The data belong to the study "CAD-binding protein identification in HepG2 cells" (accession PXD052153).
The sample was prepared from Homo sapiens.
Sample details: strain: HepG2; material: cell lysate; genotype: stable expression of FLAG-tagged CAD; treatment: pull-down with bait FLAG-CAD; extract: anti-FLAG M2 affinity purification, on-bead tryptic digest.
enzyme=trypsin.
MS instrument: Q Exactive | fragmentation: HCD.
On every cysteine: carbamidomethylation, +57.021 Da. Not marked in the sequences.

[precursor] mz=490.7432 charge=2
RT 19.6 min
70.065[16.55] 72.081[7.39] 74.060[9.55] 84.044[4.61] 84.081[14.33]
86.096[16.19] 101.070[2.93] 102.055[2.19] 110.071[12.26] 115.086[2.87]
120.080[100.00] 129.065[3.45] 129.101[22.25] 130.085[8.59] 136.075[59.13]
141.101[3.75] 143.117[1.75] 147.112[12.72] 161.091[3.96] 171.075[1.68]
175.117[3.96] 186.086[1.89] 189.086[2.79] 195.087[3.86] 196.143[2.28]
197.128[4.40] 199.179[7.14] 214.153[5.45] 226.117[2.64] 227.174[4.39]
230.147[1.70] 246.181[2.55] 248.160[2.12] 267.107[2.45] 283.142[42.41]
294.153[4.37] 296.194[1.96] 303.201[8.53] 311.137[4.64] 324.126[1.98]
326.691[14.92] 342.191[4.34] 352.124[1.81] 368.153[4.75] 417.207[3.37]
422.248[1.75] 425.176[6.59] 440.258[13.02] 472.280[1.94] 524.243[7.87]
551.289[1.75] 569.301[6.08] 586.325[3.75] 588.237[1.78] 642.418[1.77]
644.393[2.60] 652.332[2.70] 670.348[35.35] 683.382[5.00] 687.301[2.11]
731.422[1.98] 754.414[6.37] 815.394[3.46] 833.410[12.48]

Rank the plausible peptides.
FYTEHGVK
ID confidence: 99%

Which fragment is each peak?
immonium V: 72.081
immonium T: 74.060
immonium E-H2O: 84.044
immonium K-NH3: 84.081
immonium E: 102.055
immonium H: 110.071
immonium F: 120.080
y1-H2O+: 129.101
y1-NH3+: 130.085
immonium Y: 136.075
y1+: 147.112
internal HG: 195.087
y2+: 246.181
internal EH: 267.107
a2+: 283.142
internal HGV: 294.153
y3+: 303.201
b2+: 311.137
internal EHG: 324.126
b6++: 368.153
y7++: 417.207
y4-H2O+: 422.248
internal TEHG: 425.176
y4+: 440.258
y5-H2O+: 551.289
y5+: 569.301
y6-H2O+: 652.332
y6+: 670.348
y7-H2O+: 815.394
y7+: 833.410

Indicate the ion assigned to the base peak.
The ion observed at m/z 120.080 is immonium F. It represents the immonium ion of phenylalanine.

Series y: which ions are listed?
y1, y2, y3, y4, y5, y6 and y7.

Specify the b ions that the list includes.
b2 and b6.